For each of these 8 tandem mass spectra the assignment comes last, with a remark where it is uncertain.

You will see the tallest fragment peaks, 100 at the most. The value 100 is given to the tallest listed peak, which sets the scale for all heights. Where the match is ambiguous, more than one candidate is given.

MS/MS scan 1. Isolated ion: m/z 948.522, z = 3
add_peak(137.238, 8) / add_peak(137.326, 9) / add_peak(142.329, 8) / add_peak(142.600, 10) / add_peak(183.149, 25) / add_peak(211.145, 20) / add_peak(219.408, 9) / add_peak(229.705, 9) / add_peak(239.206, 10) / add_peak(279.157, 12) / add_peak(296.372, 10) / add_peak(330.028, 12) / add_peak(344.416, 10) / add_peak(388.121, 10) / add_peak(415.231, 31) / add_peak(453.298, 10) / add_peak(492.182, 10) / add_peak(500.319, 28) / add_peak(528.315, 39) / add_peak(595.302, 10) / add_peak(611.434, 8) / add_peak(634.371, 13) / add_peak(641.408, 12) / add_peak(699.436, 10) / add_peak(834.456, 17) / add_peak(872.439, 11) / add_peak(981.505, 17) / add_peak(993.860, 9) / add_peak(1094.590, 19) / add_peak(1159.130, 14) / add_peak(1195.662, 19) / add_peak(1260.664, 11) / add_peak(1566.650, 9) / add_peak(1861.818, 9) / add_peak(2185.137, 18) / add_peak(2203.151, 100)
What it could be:
#1 IPIGFIPLGQTSSLSHTLFAESGNK[TMT6plex] (confidence 0.90)
Calculated mass: 2842.5432 Da
Bonds covered: 9 of 24
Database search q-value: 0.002
Residues the ladder does not order: I1-P2, G4-F5, P7-H16, A20-E21, S22-K25
Assignments:
- 183.149: a2
- 211.145: b2
- 415.231: int. PIGF
- 500.319: a5
- 528.315: b5
- 634.371: y4
- 641.408: b6
- 834.456: y6
- 981.505: y7
- 1094.590: y8
- 1195.662: y9
- 1260.664: y22(2+)
- 2185.137: y19-H2O
- 2203.151: y19

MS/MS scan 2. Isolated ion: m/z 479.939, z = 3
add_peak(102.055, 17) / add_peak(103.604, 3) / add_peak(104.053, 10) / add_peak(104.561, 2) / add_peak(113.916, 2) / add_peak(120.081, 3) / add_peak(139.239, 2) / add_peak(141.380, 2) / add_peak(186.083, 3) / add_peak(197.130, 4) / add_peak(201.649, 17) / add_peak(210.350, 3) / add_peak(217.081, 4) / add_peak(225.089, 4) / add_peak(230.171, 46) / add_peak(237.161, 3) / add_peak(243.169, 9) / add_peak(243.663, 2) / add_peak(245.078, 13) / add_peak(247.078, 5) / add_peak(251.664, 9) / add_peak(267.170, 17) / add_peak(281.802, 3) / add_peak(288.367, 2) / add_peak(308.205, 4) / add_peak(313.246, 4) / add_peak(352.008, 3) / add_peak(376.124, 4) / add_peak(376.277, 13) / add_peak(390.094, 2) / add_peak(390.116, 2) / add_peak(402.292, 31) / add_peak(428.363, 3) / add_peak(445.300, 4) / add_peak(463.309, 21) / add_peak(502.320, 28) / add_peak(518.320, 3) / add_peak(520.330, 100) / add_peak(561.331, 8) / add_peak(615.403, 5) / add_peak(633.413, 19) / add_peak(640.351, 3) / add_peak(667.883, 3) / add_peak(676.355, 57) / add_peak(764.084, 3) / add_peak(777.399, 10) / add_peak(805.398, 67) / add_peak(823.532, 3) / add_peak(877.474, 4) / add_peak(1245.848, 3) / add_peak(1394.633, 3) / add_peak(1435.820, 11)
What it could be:
#1 [TMT6plex]-K[Lactyl]MDELGSK[TMT6plex] (confidence 0.75)
Assignments:
- 102.055: imm(E)
- 104.053: imm(M)
- 217.081: int. DE-CO
- 230.171: intact tag
- 245.078: int. DE
- 251.664: y3-H2O(2+)
- 308.205: y4-H2O(2+)
- 376.277: y1
- 402.292: a1
- 445.300: y2-H2O
- 463.309: y2
- 502.320: y3-H2O
- 520.330: y3
- 561.331: b2
- 615.403: y4-H2O
- 633.413: y4
- 676.355: b3
- 777.399: a4
- 805.398: b4

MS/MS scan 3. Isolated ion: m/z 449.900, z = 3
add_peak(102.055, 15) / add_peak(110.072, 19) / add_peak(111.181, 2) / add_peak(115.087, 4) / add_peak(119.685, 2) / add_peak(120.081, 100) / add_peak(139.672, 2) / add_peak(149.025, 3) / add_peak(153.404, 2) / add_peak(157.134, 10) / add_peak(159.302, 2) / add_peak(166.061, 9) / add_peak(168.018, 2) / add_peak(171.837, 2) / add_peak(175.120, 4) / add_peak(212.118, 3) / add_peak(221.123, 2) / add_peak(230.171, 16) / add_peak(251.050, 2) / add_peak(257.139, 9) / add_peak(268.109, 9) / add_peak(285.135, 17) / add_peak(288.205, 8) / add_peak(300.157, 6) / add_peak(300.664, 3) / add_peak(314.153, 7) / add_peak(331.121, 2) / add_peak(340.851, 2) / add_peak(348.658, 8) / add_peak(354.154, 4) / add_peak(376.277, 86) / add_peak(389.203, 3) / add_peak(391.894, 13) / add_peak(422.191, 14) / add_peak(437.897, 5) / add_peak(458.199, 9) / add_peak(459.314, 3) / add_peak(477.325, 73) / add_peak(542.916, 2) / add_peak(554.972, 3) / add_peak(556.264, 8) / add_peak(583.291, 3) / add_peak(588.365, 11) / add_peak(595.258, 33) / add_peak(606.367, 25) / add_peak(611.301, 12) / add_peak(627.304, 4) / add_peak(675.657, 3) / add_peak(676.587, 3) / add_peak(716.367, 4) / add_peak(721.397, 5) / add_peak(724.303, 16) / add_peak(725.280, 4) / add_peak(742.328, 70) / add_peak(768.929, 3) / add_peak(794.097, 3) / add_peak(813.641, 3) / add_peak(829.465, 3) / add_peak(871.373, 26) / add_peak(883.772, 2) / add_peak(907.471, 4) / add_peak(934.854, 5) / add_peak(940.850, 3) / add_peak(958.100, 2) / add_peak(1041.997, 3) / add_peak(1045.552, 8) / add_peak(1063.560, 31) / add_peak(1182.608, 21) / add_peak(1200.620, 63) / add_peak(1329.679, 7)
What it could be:
#1 FHRDADETK[TMT6plex] (confidence 0.99)
Calculated mass: 1346.6782 Da
Bonds covered: 8 of 8
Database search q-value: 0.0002
Residues the ladder does not order: none
Assignments:
- 102.055: imm(E)
- 110.072: imm(H)
- 120.081: imm(F)
- 212.118: b3-H2O(2+)
- 221.123: b3(2+)
- 230.171: intact tag
- 257.139: a2
- 285.135: b2
- 314.153: b5(2+)
- 376.277: y1
- 458.199: int. RDAD
- 459.314: y2-H2O
- 477.325: y2
- 556.264: b4
- 606.367: y3
- 627.304: b5
- 721.397: y4
- 742.328: b6
- 871.373: b7
- 1045.552: y7-H2O
- 1063.560: y7
- 1182.608: y8-H2O
- 1200.620: y8

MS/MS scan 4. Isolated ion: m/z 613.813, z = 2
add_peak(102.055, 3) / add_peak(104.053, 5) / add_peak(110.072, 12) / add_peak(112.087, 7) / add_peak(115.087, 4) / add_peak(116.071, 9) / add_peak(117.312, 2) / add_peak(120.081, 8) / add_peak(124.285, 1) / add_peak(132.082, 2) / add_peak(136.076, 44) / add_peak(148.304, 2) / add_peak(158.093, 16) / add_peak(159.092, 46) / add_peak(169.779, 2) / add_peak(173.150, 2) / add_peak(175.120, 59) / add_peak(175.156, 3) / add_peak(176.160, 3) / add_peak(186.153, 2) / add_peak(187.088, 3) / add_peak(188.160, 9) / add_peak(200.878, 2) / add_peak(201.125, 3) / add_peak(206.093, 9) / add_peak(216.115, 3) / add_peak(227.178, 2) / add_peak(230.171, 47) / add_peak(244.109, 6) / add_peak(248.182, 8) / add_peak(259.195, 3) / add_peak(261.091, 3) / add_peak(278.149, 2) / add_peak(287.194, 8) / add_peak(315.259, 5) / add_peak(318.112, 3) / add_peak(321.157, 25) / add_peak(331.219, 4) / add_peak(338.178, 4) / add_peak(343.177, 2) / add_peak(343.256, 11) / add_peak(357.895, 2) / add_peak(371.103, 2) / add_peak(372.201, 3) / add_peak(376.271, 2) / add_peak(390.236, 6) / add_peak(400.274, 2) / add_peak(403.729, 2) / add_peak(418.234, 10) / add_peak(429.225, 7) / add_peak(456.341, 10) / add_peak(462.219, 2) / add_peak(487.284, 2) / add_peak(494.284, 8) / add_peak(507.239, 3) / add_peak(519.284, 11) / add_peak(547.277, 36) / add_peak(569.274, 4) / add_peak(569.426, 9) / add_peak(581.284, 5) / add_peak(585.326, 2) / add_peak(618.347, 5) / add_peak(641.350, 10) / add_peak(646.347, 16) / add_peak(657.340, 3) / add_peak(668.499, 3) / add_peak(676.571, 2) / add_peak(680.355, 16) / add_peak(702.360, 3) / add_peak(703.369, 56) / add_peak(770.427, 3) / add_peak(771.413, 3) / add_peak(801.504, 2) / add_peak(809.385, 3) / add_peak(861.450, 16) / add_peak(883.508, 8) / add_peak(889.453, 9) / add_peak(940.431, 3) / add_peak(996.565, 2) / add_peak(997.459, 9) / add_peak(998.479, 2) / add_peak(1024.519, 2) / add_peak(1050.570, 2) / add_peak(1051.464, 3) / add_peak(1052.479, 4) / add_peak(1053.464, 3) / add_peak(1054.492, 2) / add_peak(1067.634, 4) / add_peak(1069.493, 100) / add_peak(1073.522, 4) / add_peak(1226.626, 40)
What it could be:
#1 [TMT6plex]-GMEVGWYR (confidence 0.99)
Calculated mass: 1225.6117 Da
Bonds covered: 7 of 7
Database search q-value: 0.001
Residues the ladder does not order: none
Assignments:
- 102.055: imm(E)
- 104.053: imm(M)
- 112.087: imm(R-NH3)
- 136.076: imm(Y)
- 158.093: y1-NH3
- 159.092: imm(W)
- 175.120: y1
- 216.115: int. GW-CO
- 230.171: intact tag
- 244.109: int. GW
- 259.195: a1
- 261.091: int. ME
- 287.194: b1
- 321.157: y2-NH3
- 338.178: y2
- 343.177: int. VGW
- 390.236: a2
- 418.234: b2
- 507.239: y3-NH3
- 519.284: a3
- 547.277: b3
- 581.284: y4
- 618.347: a4
- 646.347: b4
- 680.355: y5
- 703.369: b5
- 861.450: a6
- 889.453: b6
- 940.431: y7
- 1226.626: precursor

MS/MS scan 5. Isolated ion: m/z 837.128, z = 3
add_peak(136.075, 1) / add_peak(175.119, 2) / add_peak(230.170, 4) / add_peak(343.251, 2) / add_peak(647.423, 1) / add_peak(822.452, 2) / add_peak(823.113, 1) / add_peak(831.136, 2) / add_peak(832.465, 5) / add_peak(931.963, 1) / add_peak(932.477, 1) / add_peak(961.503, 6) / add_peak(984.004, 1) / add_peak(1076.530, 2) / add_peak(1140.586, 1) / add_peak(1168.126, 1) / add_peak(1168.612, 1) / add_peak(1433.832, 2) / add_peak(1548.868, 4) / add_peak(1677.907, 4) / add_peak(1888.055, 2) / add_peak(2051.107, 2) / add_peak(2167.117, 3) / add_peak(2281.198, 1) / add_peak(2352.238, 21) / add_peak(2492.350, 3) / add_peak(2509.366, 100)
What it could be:
#1 [TMT6plex]-LTVSW[Dioxidation]LK[TMT6plex]DDEPLYIGNR (confidence 0.85)
Calculated mass: 2508.3630 Da
Bonds covered: 8 of 16
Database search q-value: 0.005
Residues the ladder does not order: T2-V3, S4-D8, P11-L12, I14-N16
Assignments:
- 136.075: imm(Y)
- 175.119: y1
- 230.170: intact tag
- 343.251: b1
- 822.452: y12-H2O(2+)
- 831.136: precursor-H2O(3+)
- 832.465: y7
- 931.963: y13-NH3(2+)
- 961.503: y8
- 984.004: y14(2+)
- 1076.530: y9
- 1168.126: b16(2+)
- 1433.832: b8
- 1548.868: b9
- 1677.907: b10
- 1888.055: b12
- 2051.107: b13
- 2167.117: y16
- 2509.366: precursor

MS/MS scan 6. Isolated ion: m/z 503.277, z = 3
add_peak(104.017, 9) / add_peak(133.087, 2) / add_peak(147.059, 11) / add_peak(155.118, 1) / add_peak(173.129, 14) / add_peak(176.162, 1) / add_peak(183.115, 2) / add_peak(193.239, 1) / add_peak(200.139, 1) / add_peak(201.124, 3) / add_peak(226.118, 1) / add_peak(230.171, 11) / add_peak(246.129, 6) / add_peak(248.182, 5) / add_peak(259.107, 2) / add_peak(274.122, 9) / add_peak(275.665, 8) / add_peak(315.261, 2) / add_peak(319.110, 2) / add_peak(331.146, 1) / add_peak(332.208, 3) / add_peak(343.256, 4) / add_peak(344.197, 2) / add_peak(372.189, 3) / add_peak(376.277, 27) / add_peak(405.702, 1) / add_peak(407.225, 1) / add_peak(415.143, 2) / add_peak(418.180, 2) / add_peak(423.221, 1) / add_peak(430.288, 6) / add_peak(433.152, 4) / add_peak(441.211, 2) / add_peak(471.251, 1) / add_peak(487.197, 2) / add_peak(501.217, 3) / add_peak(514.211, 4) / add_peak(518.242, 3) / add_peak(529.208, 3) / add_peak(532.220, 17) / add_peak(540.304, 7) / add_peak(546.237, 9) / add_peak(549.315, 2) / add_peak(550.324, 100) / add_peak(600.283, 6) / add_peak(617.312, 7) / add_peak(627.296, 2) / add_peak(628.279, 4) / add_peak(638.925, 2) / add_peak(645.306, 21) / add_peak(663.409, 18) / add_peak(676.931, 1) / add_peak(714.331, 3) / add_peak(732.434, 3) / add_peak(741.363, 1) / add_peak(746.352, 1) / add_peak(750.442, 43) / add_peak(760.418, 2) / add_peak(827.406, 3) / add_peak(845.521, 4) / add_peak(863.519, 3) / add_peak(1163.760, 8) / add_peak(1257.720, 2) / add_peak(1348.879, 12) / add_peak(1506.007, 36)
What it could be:
#1 VC[Propionamide]GSNLLSIC[Propionamide]K[TMT6plex] (confidence 0.99)
Calculated mass: 1506.8101 Da
Bonds covered: 9 of 10
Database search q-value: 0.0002
Residues the ladder does not order: V1-C2
Assignments:
- 173.129: int. LS-CO
- 183.115: int. LS-H2O
- 201.124: int. LS
- 230.171: intact tag
- 246.129: a2
- 259.107: int. GSN
- 274.122: b2
- 275.665: y2(2+)
- 319.110: int. C[Propionamide]GS
- 331.146: b3
- 332.208: y3(2+)
- 372.189: int. GSNL
- 376.277: y1
- 418.180: b4
- 433.152: int. C[Propionamide]GSN
- 514.211: b5-H2O
- 532.220: b5
- 550.324: y2
- 617.312: a6
- 627.296: b6-H2O
- 628.279: b6-NH3
- 645.306: b6
- 663.409: y3
- 732.434: y4-H2O
- 741.363: b7-NH3
- 750.442: y4
- 827.406: b8-H2O
- 845.521: y5-H2O
- 863.519: y5

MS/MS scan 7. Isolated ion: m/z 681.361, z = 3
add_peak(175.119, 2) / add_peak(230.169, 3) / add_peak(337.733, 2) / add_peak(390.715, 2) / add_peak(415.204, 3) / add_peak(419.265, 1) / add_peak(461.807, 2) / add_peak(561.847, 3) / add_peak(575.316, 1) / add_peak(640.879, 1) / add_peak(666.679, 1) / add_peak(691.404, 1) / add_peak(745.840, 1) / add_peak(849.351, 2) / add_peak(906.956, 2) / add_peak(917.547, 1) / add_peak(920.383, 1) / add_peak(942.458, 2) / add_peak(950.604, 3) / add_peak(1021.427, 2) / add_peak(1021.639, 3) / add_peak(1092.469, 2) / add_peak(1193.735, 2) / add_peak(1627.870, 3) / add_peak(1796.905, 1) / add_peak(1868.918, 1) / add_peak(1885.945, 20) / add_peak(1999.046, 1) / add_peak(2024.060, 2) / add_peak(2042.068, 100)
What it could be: unidentified

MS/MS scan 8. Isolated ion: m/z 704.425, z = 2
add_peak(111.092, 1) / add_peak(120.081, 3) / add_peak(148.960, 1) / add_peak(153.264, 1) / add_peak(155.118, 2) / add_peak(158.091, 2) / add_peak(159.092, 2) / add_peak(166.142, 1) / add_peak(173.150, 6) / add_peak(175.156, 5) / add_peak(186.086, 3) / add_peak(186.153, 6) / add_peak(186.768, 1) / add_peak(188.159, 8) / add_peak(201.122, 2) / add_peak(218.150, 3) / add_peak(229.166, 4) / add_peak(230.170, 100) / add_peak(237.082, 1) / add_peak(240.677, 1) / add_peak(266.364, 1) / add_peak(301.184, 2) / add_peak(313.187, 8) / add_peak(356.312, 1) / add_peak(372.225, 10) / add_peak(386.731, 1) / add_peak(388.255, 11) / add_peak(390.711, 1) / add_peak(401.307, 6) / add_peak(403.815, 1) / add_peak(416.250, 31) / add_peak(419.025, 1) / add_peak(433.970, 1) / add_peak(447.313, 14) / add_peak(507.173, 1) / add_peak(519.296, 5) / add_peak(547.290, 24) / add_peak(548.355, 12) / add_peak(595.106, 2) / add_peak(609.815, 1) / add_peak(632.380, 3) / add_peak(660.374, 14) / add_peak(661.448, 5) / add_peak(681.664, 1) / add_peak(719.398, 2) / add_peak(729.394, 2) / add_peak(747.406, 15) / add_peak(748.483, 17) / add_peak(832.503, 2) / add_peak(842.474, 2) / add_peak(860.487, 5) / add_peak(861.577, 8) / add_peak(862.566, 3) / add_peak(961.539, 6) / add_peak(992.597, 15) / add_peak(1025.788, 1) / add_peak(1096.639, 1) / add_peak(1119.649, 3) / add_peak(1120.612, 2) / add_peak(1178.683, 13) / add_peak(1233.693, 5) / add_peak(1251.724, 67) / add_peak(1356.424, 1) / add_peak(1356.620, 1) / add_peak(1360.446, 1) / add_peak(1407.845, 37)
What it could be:
#1 [TMT6plex]-WMIK[Lactyl]TAK[TMT6plex] (confidence 0.75)
Assignments:
- 159.092: imm(W)
- 230.170: intact tag
- 388.255: a1
- 416.250: b1
- 447.313: y2
- 519.296: a2
- 547.290: b2
- 548.355: y3
- 632.380: a3
- 660.374: b3
- 748.483: y4
- 842.474: b4-H2O
- 860.487: b4
- 861.577: y5
- 961.539: b5
- 992.597: y6
- 1407.845: precursor

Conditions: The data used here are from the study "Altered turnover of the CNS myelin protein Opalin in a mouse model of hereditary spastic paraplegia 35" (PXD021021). Sampled organism(s): Mus musculus. Proteins were subjected to digestion with trypsin. MS used: LTQ Orbitrap Velos. Charge deconvolution was applied to those fragments whose charge was readable.